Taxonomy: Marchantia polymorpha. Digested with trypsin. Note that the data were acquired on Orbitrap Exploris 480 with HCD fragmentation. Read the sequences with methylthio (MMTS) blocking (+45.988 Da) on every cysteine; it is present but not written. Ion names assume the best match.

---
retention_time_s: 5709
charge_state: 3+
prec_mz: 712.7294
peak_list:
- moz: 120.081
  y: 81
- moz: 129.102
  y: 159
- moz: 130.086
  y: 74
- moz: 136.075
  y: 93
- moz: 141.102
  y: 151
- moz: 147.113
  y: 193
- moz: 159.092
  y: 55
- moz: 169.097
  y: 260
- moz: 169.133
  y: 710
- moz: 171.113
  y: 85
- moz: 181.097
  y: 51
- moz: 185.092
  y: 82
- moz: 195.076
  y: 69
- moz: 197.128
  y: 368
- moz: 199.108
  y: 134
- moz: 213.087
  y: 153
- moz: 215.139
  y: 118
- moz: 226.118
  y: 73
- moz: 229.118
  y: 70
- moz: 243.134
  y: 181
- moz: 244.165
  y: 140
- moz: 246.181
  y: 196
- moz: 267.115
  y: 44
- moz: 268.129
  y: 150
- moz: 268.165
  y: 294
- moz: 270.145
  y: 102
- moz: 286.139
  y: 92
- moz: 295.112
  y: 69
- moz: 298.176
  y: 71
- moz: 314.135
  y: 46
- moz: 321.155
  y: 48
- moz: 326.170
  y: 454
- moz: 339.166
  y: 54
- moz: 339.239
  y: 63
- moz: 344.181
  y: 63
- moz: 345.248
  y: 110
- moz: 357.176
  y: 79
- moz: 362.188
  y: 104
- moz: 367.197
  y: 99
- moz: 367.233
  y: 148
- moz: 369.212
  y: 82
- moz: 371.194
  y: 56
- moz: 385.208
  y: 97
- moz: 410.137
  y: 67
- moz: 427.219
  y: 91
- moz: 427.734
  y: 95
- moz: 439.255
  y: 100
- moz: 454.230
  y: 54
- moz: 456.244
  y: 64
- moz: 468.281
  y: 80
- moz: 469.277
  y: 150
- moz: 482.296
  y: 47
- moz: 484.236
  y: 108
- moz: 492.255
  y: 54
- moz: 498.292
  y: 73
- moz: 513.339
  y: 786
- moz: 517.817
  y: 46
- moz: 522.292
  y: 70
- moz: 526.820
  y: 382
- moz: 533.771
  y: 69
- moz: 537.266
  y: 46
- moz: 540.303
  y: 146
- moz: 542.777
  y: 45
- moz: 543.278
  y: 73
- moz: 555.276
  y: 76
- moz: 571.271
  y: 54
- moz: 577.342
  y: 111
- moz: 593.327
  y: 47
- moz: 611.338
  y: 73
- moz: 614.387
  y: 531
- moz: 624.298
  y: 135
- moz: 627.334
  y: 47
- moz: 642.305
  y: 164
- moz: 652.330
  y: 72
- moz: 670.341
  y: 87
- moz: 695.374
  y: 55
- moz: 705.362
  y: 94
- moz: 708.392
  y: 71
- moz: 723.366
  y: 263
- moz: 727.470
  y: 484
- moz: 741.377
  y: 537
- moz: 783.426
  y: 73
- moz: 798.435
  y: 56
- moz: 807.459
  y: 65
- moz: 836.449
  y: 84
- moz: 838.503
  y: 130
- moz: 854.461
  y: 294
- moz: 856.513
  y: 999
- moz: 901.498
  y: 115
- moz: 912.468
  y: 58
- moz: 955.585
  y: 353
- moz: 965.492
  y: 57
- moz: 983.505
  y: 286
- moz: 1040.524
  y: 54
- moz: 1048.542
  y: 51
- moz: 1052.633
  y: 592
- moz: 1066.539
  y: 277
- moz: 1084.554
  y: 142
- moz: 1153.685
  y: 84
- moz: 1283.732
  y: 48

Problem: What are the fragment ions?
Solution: y1 +K 147.113 | y2 +V 246.181 | y3 +V 345.248 | y5 +PA 513.339 | y6 +T 614.387 | y7 +I 727.470 | y8 +E 856.513 | y9 +V 955.585 | y10 +P 1052.633 | y10^2 526.820 | y11 +T 1153.685 | y11^2 577.342 | b2 +AP 169.097 | b3 +T 270.145 | b4 +S 357.176 | b5 +P 454.230 | b6 +T 555.276 | b7 +S 642.305 | b8 +V 741.377 | b9 +I 854.461 | b10 +E 983.505 | b11 +T 1084.554 | y1-18 129.102 | y1-17 130.086 | y8-18 838.503 | y10-18^2 517.817 | b4-18 339.166 | b6-18 537.266 | b7-18 624.298 | b8-18 723.366 | b9-18 836.449 | b10-18 965.492 | b11-18 1066.539 | a2 141.102 | internal PV-28 169.133 | internal AV 171.113 | internal PT-18 181.097 | internal SP 185.092 | internal PV 197.128 | internal PT 199.108 | internal IT 215.139 | internal VE 229.118 | internal IE 243.134 | internal PTS-18 268.129 | internal PAV 268.165 | internal PTS 286.139 | internal TPV 298.176 | internal IET 344.181 | internal PAVV 367.233 | internal TPAV 369.212 | internal PTSV 385.208 | internal PVEI 439.255 | internal PTSPT 484.236 | internal PTSVI 498.292 | internal PTSPTS 571.271 | internal PTSVIE 627.334

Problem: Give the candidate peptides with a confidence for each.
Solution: APTSPTSVIETPVEITPAVVK, 95%
Likely interfering peptide: LPDTLPVASHVQMGELETQESIPQPK, 4+, precursor 711.87. Ions: y2 244.165 | b3 326.170 | b4 427.219 | y4 469.277 | b5 540.303 | y7 798.435 | b8 807.459